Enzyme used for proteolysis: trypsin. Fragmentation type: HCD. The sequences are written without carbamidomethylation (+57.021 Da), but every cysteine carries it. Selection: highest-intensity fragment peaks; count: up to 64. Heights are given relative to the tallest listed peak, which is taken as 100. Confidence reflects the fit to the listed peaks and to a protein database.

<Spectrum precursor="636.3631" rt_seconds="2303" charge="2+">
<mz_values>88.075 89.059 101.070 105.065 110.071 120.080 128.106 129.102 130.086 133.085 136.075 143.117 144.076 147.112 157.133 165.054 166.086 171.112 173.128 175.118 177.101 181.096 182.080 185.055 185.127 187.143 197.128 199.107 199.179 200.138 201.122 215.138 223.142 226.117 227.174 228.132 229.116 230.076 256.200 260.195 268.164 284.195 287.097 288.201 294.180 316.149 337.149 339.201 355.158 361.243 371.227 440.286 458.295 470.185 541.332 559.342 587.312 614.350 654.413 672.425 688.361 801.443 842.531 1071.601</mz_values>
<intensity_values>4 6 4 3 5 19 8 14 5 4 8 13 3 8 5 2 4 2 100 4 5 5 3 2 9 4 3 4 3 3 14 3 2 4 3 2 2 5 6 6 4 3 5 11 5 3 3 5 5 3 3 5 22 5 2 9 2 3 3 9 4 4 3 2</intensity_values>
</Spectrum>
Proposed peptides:
#1 SIDNGLLTPTLK (confident)
Modified residues: none
Formula: C56H98N14O19
Calculated monoisotopic mass: 1270.7133 Da
Precursor error: -1.3 ppm
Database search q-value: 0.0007
Precursor neutral mass: 1270.712 Da
Cleavage: one end was not made by the enzyme
Order not shown by the fragments: S1-I2, G5-L6
Labelled peaks: a2 (173.128); y4 (458.295); b2 (201.122); y1-H2O (129.102); int GL-CO (143.117); y5 (559.342); y6 (672.425); y1 (147.112); y2 (260.195); y4-H2O (440.286); y1-NH3 (130.086); b5-NH3 (470.185); int TP-H2O (181.096); int DN (230.076); int DNG (287.097); int TP (199.107); int LT-CO (187.143); int LL-CO (199.179); y6-H2O (654.413); y8 (842.531); int LL (227.174); int LT (215.138); y3 (361.243); int GLL (284.195); b3 (316.149); int LT-H2O (197.128); y5-H2O (541.332); int ID (229.116); int GL (171.112); y10 (1071.601)